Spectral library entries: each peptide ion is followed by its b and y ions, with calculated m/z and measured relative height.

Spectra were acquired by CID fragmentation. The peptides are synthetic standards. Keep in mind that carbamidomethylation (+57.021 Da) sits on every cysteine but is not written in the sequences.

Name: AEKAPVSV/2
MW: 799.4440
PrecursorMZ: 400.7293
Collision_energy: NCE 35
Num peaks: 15
118.0863 80 y1
200.6132 10 b4 2+
201.0870 330 b2
205.1183 679 y2
298.6738 20 b6 2+
304.1867 20 y3
329.1819 90 b3
342.1898 210 b7 2+
365.2107 20 y7 2+
472.2766 200 y5
497.2718 30 b5
596.3402 999 b6
600.3715 769 y6
683.3723 529 b7
729.4141 40 y7

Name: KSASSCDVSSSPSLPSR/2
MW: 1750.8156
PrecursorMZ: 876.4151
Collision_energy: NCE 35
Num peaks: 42
287.1714 12 b3
359.2037 453 y3
374.2034 23 b4
415.7220 35 y8 2+
418.1844 12 b8 2+
459.2380 35 y9 2+
461.2354 46 b5
472.2878 116 y4
548.7324 35 b11 2+
559.3198 81 y5
566.2856 12 y11 2+
597.2588 12 b12 2+
621.2661 70 b6
640.7748 35 b13 2+
646.3010 46 y12 2+
656.3726 999 y6
689.8170 81 y13 2+
733.3330 35 y14 2+
736.2930 500 b7
743.4046 523 y7
745.8432 46 b15 2+
768.8516 35 y15 2+
789.3593 46 b16 2+
812.3676 360 y16 2+
830.4366 511 y8
835.3615 395 b8
917.4687 987 y9
922.3935 116 b9
1009.4255 116 b10
1016.5371 825 y10
1096.4575 372 b11
1131.5641 349 y11
1193.5103 23 b12
1280.5424 70 b13
1291.5947 209 y12
1378.6267 197 y13
1393.6263 360 b14
1465.6587 221 y14
1490.6792 12 b15
1536.6959 151 y15
1577.7112 35 b16
1623.7279 221 y16

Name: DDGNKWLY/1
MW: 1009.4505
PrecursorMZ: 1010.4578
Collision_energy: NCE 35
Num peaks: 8
402.1255 80 b4
530.2205 150 b5
609.3395 60 y4
716.2998 719 b6
723.3824 10 y5
780.4039 240 y6
829.3839 999 b7
895.4308 200 y7

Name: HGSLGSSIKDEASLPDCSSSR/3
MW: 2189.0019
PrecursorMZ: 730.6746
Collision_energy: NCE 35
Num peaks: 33
395.2037 30 b4
404.6663 80 y7 2+
436.2150 10 y4
452.2252 20 b5
461.2084 20 y8 2+
491.7513 70 b10 2+
539.2573 40 b6
540.2429 20 y10 2+
556.2725 50 b11 2+
591.7911 60 b12 2+
596.2457 110 y5
626.2892 100 b7
635.3071 50 b13 2+
691.8492 400 b14 2+
711.2726 50 y6
739.3734 160 b8
740.3755 60 b15 2+
797.8890 70 b16 2+
808.3254 999 y7
867.4683 30 b9
869.8992 10 y16 2+
898.4100 80 y17 2+
921.4095 80 y8
954.9520 30 y18 2+
964.9363 20 b19 2+
982.4952 20 b10
998.4680 120 y19 2+
1008.4415 140 y9
1026.9788 150 y20 2+
1079.4786 70 y10
1208.5212 20 y11
1323.5481 40 y12
1382.6910 30 b14

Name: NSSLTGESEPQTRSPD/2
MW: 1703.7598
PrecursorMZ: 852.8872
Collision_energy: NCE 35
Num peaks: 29
318.1296 70 y3
474.2307 110 y4
503.2460 40 b5
560.2675 20 b6
575.2784 130 y5
652.2917 10 y12 2+
689.3101 80 b7
694.3260 40 b13 2+
703.3369 20 y6
708.8337 50 y13 2+
737.8420 140 b14 2+
752.3497 120 y14 2+
776.3421 40 b8
786.3685 130 b15 2+
795.8657 70 y15 2+
800.3897 999 y7
905.3847 230 b9
929.4323 110 y8
1002.4374 20 b10
1016.4644 250 y9
1130.4960 60 b11
1145.5070 50 y10
1202.5284 200 y11
1231.5437 60 b12
1303.5760 160 y12
1387.6448 160 b13
1416.6602 20 y13
1474.6769 270 b14
1503.6921 10 y14

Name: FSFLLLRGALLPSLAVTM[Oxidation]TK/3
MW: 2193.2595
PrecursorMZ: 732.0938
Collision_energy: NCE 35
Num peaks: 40
248.1605 10 y2
298.1596 20 y5 2+
390.2202 20 y7 2+
395.1959 120 y3
433.7362 20 y8 2+
439.2683 10 b7 2+
482.2626 999 y9 2+
495.2602 20 b4
496.2436 150 y4
503.2976 110 b9 2+
538.8046 250 y10 2+
559.8397 220 b10 2+
595.3120 290 y5
608.3442 90 b5
616.3817 759 b11 2+
630.8652 10 y12 2+
659.3760 40 y13 2+
664.9081 30 b12 2+
666.3491 420 y6
708.4241 120 b13 2+
721.4283 30 b6
737.4265 10 y14 2+
764.9661 110 b14 2+
779.4332 70 y7
793.9686 70 y15 2+
800.4847 260 b15 2+
850.5106 200 y16 2+
866.4652 90 y8
877.5294 50 b7
900.5427 220 b17 2+
963.5179 979 y9
974.0604 60 b18 2+
980.5868 30 y18 2+
1005.5880 120 b9
1024.5842 80 b19 2+
1076.6021 70 y10
1118.6721 280 b10
1189.6860 20 y11
1231.7561 420 b11
1317.7446 10 y13

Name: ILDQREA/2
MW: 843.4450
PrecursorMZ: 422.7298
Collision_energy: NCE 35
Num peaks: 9
227.1754 300 b2
342.2024 60 b3
366.1878 40 y6 2+
375.1987 30 y3
378.2060 90 b6 2+
503.2572 110 y4
618.2842 999 y5
626.3621 10 b5
731.3682 120 y6

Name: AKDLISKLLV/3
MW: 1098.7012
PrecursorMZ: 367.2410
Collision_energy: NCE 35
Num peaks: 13
118.0863 64 y1
271.1708 512 b5 2+
280.1943 179 y5 2+
315.1663 38 b3
336.7364 38 y6 2+
344.2544 13 y3
428.2504 192 b4
435.2764 26 b8 2+
472.3493 38 y4
491.8184 819 b9 2+
514.8394 13 y9 2+
541.3344 102 b5
559.3813 999 y5

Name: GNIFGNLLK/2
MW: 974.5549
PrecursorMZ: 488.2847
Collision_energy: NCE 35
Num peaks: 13
147.1128 30 y1
172.0717 170 b2
260.1969 50 y2
285.1557 260 b3
373.2809 20 y3
402.7525 130 y7 2+
432.2242 140 b4
459.7740 20 y8 2+
544.3453 539 y5
691.4138 999 y6
716.3726 10 b7
804.4978 190 y7
829.4567 50 b8

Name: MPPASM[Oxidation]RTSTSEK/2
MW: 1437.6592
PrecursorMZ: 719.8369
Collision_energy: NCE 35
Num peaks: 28
229.1005 40 b2
276.1554 30 y2
326.1533 50 b3
363.1874 30 y3
394.1831 10 b7 2+
397.1904 20 b4
464.2351 20 y4
484.2224 20 b5
521.7453 10 y9 2+
538.7468 10 b10 2+
551.2672 20 y5
557.2639 10 y10 2+
582.2628 40 b11 2+
605.7902 609 y11 2+
646.7841 140 b12 2+
652.3148 50 y6
654.3167 999 y12 2+
808.4159 30 y7
888.4066 30 b8
955.4513 20 y8
975.4387 50 b9
1042.4834 60 y9
1076.4863 70 b10
1113.5205 50 y10
1163.5183 60 b11
1210.5732 649 y11
1292.5609 70 b12
1307.6260 20 y12

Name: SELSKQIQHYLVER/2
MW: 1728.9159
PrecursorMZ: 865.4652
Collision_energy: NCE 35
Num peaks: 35
304.1616 100 y2
330.1660 50 b3
403.2299 140 y3
417.1980 90 b4
457.7507 50 b8 2+
472.7511 10 y7 2+
516.3140 260 y4
526.2802 20 b9 2+
529.2931 10 y8 2+
545.2930 100 b5
593.3224 60 y9 2+
607.8118 20 b10 2+
657.3699 400 y10 2+
664.3539 40 b11 2+
673.3515 310 b6
679.3774 460 y5
700.8859 500 y11 2+
713.8881 30 b12 2+
757.4279 739 y12 2+
778.4094 40 b13 2+
786.4356 230 b7
816.4363 739 y6
821.9492 90 y13 2+
914.4942 130 b8
944.4948 889 y7
1051.5531 230 b9
1057.5789 769 y8
1185.6375 999 y9
1214.6165 160 b10
1313.7324 120 y10
1327.7004 140 b11
1400.7645 90 y11
1426.7689 130 b12
1513.8485 10 y12
1555.8115 150 b13

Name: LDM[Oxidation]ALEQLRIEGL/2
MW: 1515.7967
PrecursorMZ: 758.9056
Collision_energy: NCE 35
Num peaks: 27
318.1660 120 y3
376.1537 30 b3
414.7505 10 y7 2+
431.2500 80 y4
447.1908 80 b4
479.2718 10 y8 2+
543.7842 200 b9 2+
560.2748 190 b5
571.3324 50 y10 2+
587.3511 579 y5
600.3263 999 b10 2+
644.8501 100 y11 2+
664.8476 949 b11 2+
689.3174 150 b6
693.3583 529 b12 2+
700.4352 140 y6
702.3636 430 y12 2+
817.3760 150 b7
828.4938 170 y7
930.4601 380 b8
957.5364 360 y8
1070.6205 100 y9
1086.5612 310 b9
1141.6576 70 y10
1199.6453 619 b10
1288.6930 10 y11
1328.6879 20 b11